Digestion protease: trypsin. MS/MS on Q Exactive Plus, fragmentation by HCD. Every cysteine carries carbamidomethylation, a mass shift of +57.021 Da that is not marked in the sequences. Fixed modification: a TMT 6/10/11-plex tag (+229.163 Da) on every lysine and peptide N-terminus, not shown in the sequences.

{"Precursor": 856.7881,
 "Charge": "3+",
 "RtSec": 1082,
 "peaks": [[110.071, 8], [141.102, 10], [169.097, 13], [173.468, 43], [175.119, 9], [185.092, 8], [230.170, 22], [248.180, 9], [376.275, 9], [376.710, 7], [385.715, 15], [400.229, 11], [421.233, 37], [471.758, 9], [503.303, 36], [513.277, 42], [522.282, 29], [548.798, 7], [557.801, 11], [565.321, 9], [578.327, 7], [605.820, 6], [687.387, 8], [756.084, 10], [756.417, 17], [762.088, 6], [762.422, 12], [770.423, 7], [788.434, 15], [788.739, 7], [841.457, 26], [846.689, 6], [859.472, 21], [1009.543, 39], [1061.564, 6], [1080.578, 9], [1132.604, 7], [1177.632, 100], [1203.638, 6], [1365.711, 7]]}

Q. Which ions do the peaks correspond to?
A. [(141.102, "internal PA-28"), (169.097, "internal PA"), (175.119, "y1"), (185.092, "internal PS"), (230.170, "intact tag"), (400.229, "y4"), (421.233, "y9^2+"), (503.303, "b3"), (687.387, "b5"), (770.423, "b6-18"), (788.434, "b6"), (841.457, "y9"), (859.472, "b7"), (1009.543, "y11"), (1061.564, "b9"), (1080.578, "y12"), (1132.604, "b10"), (1177.632, "y13"), (1203.638, "b11"), (1365.711, "y15")]

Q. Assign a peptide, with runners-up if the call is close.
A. SSVPSTATTAASTPAPAPATTAPAGR
Confidence: firm, 99%

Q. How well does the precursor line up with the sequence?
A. The error is +1.2 ppm relative to the theoretical m/z of 856.7871.

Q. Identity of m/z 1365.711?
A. m/z 1365.711 corresponds to y15, i.e. the last 15 residues (STPAPAPATTAPAGR), charge 1+.

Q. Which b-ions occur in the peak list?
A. b3, b5, b6, b7, b9, b10 and b11.